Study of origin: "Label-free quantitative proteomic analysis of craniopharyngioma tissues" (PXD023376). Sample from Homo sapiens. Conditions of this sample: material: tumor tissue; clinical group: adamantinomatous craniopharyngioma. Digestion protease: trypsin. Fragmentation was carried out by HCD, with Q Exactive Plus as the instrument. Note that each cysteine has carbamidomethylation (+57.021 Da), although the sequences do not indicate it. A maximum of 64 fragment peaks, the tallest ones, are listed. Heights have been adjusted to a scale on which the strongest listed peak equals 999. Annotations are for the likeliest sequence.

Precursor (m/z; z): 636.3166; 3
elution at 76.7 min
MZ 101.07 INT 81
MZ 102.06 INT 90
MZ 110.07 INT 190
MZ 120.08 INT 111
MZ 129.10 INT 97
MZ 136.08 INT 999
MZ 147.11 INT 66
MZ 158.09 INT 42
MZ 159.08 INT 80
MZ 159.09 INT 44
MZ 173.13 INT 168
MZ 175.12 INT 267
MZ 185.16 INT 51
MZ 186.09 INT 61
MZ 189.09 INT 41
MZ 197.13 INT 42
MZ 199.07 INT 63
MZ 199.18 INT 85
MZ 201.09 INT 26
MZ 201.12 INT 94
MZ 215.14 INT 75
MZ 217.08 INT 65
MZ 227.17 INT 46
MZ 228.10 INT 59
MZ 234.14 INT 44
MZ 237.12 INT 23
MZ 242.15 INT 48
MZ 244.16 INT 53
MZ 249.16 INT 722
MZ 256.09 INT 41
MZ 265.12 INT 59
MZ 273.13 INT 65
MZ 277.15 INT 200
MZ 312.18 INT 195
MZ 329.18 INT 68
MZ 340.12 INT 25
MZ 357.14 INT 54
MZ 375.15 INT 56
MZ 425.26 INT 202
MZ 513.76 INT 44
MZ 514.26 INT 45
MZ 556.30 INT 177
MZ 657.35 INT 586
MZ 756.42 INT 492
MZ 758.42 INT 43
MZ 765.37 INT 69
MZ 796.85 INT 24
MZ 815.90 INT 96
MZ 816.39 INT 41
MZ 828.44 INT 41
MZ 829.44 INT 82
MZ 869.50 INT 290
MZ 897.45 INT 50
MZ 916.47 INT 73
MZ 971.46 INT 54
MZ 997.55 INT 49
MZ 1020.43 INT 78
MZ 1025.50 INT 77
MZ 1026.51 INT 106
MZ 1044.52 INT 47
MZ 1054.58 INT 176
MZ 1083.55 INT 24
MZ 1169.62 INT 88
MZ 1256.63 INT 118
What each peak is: 175.12: y1 | 312.18: y2 | 425.26: y3 | 556.30: y4 | 657.35: y5 | 329.18: y5++ | 756.42: y6 | 869.50: y7 | 997.55: y8 | 1054.58: y9 | 1256.63: y11 | 765.37: y14++ | 815.90: y15++ | 277.15: b2 | 158.09: y1-NH3 | 1020.43: b10-H2O | 249.16: a2 | 159.08: int. TG | 173.13: int. VT-CO | 186.09: int. GQ | 189.09: int. SE-CO | 199.07: int. SE-H2O | 201.12: int. VT | 217.08: int. SE | 237.12: int. YT-CO | 242.15: int. QI | 265.12: int. YT | 375.15: int. TGSE | 101.07: Q immonium | 102.06: E immonium | 110.07: H immonium | 136.08: Y immonium
Top candidate: IYTGSESDGQIVTMIHR
Match confidence: 0.99
Runners-up: n/a
Elemental formula: C81H131N23O28S; Calculated monoisotopic mass: 1905.9255 Da; Share of listed intensity explained: 77%; Cleavages seen: 12 of 16; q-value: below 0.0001; Source protein: FRAS1-related extracellular matrix protein 2 (FREM2, Q5SZK8); Protein positions: 2136-2152; Organism: Homo sapiens; Neutral mass: 1905.928 Da; Order not fixed by the main ion series: I1-Y2, G4-E6, S7-D8